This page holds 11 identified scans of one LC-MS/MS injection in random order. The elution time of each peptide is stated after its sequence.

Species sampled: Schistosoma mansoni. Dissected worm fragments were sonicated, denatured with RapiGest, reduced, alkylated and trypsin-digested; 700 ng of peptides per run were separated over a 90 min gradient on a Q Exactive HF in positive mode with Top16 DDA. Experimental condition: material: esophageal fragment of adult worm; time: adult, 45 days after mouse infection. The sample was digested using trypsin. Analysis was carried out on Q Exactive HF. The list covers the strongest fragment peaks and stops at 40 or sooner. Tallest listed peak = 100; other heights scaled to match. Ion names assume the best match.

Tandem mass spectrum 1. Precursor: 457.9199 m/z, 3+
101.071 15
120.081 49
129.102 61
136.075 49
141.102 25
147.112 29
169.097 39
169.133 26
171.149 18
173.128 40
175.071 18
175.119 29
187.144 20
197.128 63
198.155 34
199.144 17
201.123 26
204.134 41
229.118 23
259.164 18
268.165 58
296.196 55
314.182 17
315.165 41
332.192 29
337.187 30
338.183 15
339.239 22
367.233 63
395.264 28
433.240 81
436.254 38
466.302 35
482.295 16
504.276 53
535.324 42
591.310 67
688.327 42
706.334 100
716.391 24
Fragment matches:
immonium Q: 101.07
y(1)-H2O: 129.10
a(2): 141.10
y(1): 147.11
b(2): 169.10
int. PV-CO: 169.13
int. VV-CO: 171.15
int. SI-CO: 173.13
int. PV: 197.13
int. VV: 199.14
int. SI: 201.12
y(2): 204.13
int. ID: 229.12
b(3): 268.17
int. PVV: 296.20
y(3)-H2O: 314.18
y(3)-NH3: 315.17
y(3): 332.19
a(4): 339.24
b(4): 367.23
int. PVVV: 395.26
y(4): 433.24
b(5): 466.30
int. PVVVS: 482.30
y(5): 504.28
b(6)-H2O: 535.32
y(6): 591.31
y(7)-H2O: 688.33
y(7): 706.33
Shortlist:
  APVVVSIDSATQGK, 0.99
RT: 42.7 min

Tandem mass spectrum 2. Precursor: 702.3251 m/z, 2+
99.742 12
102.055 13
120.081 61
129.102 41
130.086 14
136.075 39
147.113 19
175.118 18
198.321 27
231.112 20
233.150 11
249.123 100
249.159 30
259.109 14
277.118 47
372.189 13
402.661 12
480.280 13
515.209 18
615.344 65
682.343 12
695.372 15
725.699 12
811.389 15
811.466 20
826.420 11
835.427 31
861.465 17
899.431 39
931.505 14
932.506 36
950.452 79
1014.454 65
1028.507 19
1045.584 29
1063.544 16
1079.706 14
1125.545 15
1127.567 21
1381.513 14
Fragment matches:
a(1): 102.06
immonium F: 120.08
y(1)-H2O: 129.10
y(1)-NH3: 130.09
y(1): 147.11
a(2): 249.12
b(2)-H2O: 259.11
b(2): 277.12
b(3)-H2O: 372.19
y(4): 480.28
y(6): 695.37
y(8)-CH4SO: 835.43
y(8): 899.43
y(9)-CH4SO: 950.45
y(9): 1014.45
y(10)-CH4SO: 1063.54
Shortlist:
  EFIDGM(+15.99)SQFSVK, 0.99
RT: 49.9 min

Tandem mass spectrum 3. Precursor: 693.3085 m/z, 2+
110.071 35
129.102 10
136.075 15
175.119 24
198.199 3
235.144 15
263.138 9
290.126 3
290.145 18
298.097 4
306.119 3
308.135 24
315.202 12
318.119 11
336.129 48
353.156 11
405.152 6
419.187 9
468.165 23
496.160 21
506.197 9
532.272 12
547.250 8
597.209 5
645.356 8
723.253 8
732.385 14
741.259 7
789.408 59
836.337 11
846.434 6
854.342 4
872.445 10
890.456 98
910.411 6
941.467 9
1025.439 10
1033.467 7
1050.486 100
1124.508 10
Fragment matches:
immonium H: 110.07
y(1): 175.12
y(2): 290.15
int. HC(+57.02): 298.10
a(3): 308.14
b(3)-H2O: 318.12
b(3): 336.13
y(3): 419.19
a(4): 468.17
b(4): 496.16
y(4): 532.27
b(5): 597.21
y(5): 645.36
b(7)-H2O: 723.25
y(6): 732.39
b(7): 741.26
y(7): 789.41
b(8)-H2O: 836.34
b(8): 854.34
y(8)-H2O: 872.45
y(8): 890.46
y(9)-NH3: 1033.47
y(9): 1050.49
Shortlist:
  (-17.03)-QSHC(+57.02)TGSLLEDR, 0.99
Looks chimeric with: VYVDTYESDPAK [z=2] - b(2) 263.14, y(3) 315.20, y(8) 910.41, y(9) 1025.44, y(10) 1124.51
RT: 36.2 min

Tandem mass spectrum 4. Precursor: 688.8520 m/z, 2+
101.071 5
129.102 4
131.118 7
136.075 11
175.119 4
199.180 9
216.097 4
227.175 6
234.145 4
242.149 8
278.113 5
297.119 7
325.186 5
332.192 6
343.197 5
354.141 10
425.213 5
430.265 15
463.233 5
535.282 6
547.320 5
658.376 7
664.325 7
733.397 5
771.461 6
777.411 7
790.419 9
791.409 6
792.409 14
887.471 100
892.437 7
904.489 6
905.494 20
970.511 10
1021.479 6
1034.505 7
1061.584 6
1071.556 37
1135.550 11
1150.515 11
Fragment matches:
immonium Q: 101.07
y(1): 175.12
b(2): 242.15
b(3)-H2O: 325.19
b(3): 343.20
y(5): 547.32
y(6): 733.40
y(7): 790.42
y(8): 887.47
y(9)-CH4SO: 970.51
y(9): 1034.51
y(10)-CH4SO: 1071.56
y(10): 1135.55
Shortlist:
  IQTM(+15.99)PGWASTLR, 0.99
Looks chimeric with: LLEEDLEVSSSR [z=2] - b(2) 227.18, y(5) 535.28, y(6) 664.33, y(7) 777.41, y(8) 892.44, y(9) 1021.48, y(10) 1150.52
RT: 47.0 min

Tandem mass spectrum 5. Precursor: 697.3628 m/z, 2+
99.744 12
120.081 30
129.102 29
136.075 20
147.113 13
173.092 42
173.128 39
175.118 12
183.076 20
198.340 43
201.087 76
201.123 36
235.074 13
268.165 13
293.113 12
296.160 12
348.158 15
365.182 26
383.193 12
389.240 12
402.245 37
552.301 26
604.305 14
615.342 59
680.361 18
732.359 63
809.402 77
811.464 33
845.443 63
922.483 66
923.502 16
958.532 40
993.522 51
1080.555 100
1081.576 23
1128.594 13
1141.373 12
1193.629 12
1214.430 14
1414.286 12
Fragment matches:
y(1)-H2O: 129.10
immonium Y: 136.08
y(1): 147.11
a(2): 173.09
int. IS-CO: 173.13
b(2)-H2O: 183.08
b(2): 201.09
int. IS: 201.12
int. YE: 293.11
b(3)-H2O: 296.16
b(4)-H2O: 383.19
y(3): 389.24
y(4): 552.30
y(5): 680.36
y(6): 809.40
y(7): 922.48
y(8): 993.52
y(9): 1080.56
y(10): 1193.63
Shortlist:
  EAISAIEQYELK, 0.99
RT: 54.5 min

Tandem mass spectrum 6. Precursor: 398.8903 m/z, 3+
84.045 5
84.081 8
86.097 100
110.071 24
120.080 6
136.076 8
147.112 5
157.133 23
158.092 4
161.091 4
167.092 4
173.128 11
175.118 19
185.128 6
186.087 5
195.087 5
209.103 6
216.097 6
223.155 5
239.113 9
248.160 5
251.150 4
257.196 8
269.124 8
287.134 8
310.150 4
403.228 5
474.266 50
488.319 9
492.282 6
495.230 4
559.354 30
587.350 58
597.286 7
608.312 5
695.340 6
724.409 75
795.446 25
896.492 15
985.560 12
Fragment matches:
immonium E-H2O: 84.05
immonium L/I: 86.10
immonium H: 110.07
a(2): 157.13
y(1)-NH3: 158.09
y(1): 175.12
b(2): 185.13
int. AN: 186.09
int. AH: 209.10
int. NT: 216.10
int. HI-CO: 223.16
int. HI: 251.15
y(2)-NH3: 287.13
int. TAH: 310.15
y(3): 403.23
y(4): 474.27
y(5): 587.35
b(6): 608.31
y(6): 724.41
y(7): 795.45
y(8): 896.49
Shortlist:
  LANTAHIAVER, 0.99
RT: 27.6 min

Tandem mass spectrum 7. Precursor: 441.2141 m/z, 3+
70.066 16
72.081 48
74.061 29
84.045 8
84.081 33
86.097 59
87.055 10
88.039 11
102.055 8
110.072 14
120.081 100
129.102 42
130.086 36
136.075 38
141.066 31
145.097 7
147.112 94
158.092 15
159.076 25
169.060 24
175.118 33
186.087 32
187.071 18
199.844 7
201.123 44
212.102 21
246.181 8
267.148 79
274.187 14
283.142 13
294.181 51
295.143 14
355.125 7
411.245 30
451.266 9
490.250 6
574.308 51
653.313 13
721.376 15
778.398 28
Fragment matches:
immonium V: 72.08
immonium T: 74.06
immonium N: 87.06
immonium D: 88.04
immonium H: 110.07
immonium F: 120.08
immonium Y: 136.08
a(2): 158.09
b(2)-NH3: 169.06
y(1): 175.12
b(2): 186.09
y(2): 274.19
b(4)-NH3: 355.13
y(3): 411.25
y(4): 574.31
y(5): 721.38
y(6): 778.40
Shortlist:
  ANADATGFYHVR, 0.99
RT: 33.7 min

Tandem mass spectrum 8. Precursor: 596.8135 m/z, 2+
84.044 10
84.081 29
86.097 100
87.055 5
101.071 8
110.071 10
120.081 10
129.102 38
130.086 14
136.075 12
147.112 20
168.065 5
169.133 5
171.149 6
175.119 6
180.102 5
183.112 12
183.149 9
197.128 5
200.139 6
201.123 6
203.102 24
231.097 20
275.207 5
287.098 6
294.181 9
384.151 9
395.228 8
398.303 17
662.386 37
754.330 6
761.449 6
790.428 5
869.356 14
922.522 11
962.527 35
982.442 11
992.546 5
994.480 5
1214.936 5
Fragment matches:
immonium E-H2O: 84.04
immonium K-NH3: 84.08
immonium L/I: 86.10
immonium N: 87.06
immonium F: 120.08
y(1)-H2O: 129.10
y(1)-NH3: 130.09
y(1): 147.11
a(2): 203.10
b(2): 231.10
y(2): 294.18
y(3): 395.23
y(6): 662.39
y(7): 761.45
y(9): 962.53
Shortlist:
  TESNVGPLTFK, 0.99
RT: 45.1 min

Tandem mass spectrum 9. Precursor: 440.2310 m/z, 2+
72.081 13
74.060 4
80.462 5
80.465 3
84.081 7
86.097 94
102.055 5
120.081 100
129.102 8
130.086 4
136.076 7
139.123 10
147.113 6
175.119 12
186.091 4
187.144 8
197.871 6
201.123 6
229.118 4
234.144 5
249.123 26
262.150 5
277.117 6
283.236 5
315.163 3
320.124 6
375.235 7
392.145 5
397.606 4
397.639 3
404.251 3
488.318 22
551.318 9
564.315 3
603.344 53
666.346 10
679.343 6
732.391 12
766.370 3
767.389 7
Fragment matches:
immonium L/I: 86.10
immonium E: 102.06
immonium F: 120.08
y(1): 175.12
int. IS: 201.12
int. DL: 229.12
a(2): 249.12
y(2): 262.15
b(2): 277.12
y(3): 375.24
b(3): 392.15
y(4): 488.32
y(5): 603.34
y(6): 732.39
Shortlist:
  FEDLISR, 0.99
Looks chimeric with: ITDFGLSK [z=2] - y(1) 147.11, y(2) 234.14, y(4) 404.25, y(5) 551.32, y(6) 666.35, y(7) 767.39
RT: 42.5 min

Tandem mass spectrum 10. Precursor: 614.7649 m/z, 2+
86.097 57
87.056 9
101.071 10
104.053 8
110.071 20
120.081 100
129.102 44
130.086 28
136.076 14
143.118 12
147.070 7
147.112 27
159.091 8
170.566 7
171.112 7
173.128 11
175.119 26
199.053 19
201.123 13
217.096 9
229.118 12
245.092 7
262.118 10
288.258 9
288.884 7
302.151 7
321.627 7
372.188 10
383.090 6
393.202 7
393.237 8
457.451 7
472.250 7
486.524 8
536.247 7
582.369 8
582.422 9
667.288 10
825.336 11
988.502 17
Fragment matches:
immonium N: 87.06
immonium Q: 101.07
immonium M: 104.05
immonium F: 120.08
y(1)-H2O: 129.10
y(1)-NH3: 130.09
y(1): 147.11
immonium W: 159.09
b(2)-NH3: 245.09
b(2): 262.12
y(3)-NH3: 372.19
y(4)-CH4SO: 472.25
y(4): 536.25
y(5): 667.29
Shortlist:
  FNNWMM(+15.99)QNK, 0.90
  FNNWM(+15.99)MQNK, 0.10
RT: 39.6 min

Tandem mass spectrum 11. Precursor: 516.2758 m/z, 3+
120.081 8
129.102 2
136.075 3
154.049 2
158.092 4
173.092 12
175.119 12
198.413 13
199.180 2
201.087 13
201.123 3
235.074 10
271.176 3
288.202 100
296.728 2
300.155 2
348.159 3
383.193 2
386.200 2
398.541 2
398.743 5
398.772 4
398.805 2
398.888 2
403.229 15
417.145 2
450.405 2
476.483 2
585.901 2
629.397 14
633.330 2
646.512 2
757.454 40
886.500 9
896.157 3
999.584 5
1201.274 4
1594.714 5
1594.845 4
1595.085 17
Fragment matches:
y(1)-NH3: 158.09
a(2): 173.09
y(1): 175.12
b(2): 201.09
int. IS: 201.12
int. SM(+15.99): 235.07
y(2)-NH3: 271.18
y(2): 288.20
int. LEG: 300.16
int. ISM(+15.99): 348.16
b(4)-H2O: 383.19
y(3)-NH3: 386.20
y(3): 403.23
y(5): 629.40
y(7): 757.45
y(8): 886.50
y(9): 999.58
Shortlist:
  AEISM(+15.99)LEGAILDIR, 0.99
RT: 71.2 min